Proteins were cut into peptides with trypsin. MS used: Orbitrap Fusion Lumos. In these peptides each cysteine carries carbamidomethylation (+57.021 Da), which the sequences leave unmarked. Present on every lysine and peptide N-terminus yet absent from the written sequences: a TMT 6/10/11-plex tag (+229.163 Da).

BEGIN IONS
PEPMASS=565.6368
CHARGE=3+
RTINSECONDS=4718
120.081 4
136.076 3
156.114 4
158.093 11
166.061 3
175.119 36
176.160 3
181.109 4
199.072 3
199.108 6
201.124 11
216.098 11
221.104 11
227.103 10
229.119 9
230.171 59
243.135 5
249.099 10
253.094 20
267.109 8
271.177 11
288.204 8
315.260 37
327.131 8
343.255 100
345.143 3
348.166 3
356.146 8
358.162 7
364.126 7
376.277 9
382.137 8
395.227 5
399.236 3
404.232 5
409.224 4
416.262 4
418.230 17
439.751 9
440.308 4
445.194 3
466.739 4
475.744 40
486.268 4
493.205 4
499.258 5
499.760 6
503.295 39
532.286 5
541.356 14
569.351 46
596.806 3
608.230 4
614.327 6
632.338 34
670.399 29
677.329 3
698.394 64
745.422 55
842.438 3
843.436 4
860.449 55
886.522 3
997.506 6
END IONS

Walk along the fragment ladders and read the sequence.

The precursor ion (m/z 565.6368, charge 3+) has a neutral mass of 1693.889 Da.

y ladder (C-terminus first), start = water + proton (19.018):
y1 175.119: +156.101 = R
y2 288.204: +113.085 = L/I
y3 416.262: +128.058 = Q
y4 503.295: +87.033 = S
y5 632.338: +129.043 = E
y6 745.422: +113.084 = L/I
y7 860.449: +115.027 = D
y8 997.506: +137.057 = H
Whole peptide (MH+) minus the last y ion: 697.39 = an open gap

From a start of one proton (1.007), the b ions read from the N-terminal end:
b1 343.255: +342.248 = L/I with the terminal +229.16
b2 440.308: +97.053 = P
b3 569.351: +129.043 = E
b4 698.394: +129.043 = E

So the match is IPEEHDLESQIR, and its mass works out to 1693.884 Da. Telling L from I takes more than these masses.

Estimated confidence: confident
Peak labels: 175.119 is y1, 288.204 is y2, 416.262 is y3, 503.295 is y4, 632.338 is y5, 745.422 is y6, 860.449 is y7, 997.506 is y8, 499.258 is y8++, 343.255 is b1, 440.308 is b2, 569.351 is b3, 698.394 is b4, 418.230 is b5++, 475.744 is b6++, 532.286 is b7++, 596.806 is b8++, 158.093 is y1-NH3, 271.177 is y2-NH3, 399.236 is y3-NH3, 486.268 is y4-NH3, 614.327 is y5-H2O, 842.438 is y7-H2O, 409.224 is b5-H2O++, 466.739 is b6-H2O++, 315.260 is a1, 541.356 is a3, 670.399 is a4, 199.108 is internal PE-CO, 201.124 is internal DL-CO, 216.098 is internal SQ, 227.103 is internal PE, 229.119 is internal DL, 243.135 is internal LE, 249.099 is internal EH-H2O, 253.094 is internal HD, 267.109 is internal EH, 327.131 is internal ESQ-H2O, 345.143 is internal ESQ, 356.146 is internal PEE, 358.162 is internal DLE, 364.126 is internal EHD-H2O, 382.137 is internal EHD, 445.194 is internal DLES, 493.205 is internal PEEH, 608.230 is internal PEEHD, 230.171 is whole tag, 499.760 is y8++ iso1